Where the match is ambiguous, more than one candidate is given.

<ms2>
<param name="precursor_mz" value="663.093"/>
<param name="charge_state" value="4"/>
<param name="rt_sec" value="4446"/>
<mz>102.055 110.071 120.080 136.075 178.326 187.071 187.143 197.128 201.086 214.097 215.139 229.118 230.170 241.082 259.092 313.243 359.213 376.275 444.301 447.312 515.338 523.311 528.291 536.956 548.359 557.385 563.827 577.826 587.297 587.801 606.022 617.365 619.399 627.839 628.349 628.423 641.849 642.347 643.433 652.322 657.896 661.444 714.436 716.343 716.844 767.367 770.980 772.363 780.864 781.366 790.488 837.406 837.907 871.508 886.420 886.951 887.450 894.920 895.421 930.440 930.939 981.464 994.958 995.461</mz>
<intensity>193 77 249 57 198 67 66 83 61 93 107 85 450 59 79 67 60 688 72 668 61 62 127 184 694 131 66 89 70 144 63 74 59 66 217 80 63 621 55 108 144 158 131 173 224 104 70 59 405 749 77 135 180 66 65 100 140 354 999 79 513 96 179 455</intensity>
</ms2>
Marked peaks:
376.275 y1
447.312 y2
548.359 y3
661.444 y4
790.488 y5
359.213 b1
587.297 b8++
716.343 b10++
780.864 b11++
837.406 b12++
894.920 b13++
930.440 b14++
994.958 b15++
643.433 y4-H2O
444.301 a2
102.055 immonium E
230.170 intact tag
716.844 b10++ iso1
781.366 b11++ iso1
837.907 b12++ iso1
Hits:
1. [TMT6plex]-ELTERAEDEEEIN[Deamidated]AELTAK[TMT6plex], probability 90%
Monoisotopic mass: 2648.3434 Da
Protein match: Myosin-4 (Myh4, Q5SX39)
Protein positions: 925-943
Measured neutral mass: 2648.343 Da

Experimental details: The sample was obtained from Mus musculus. The sample: strain: C57BL/6J; material: quadriceps muscle; extract: TiO2 phosphopeptide enrichment (acetyl-lysine flow-through); sex: female; mixed groups: young, aged, aged + Corylin, pooled reference. Digestion enzyme: trypsin. Mass spectrometer: Orbitrap Fusion Lumos.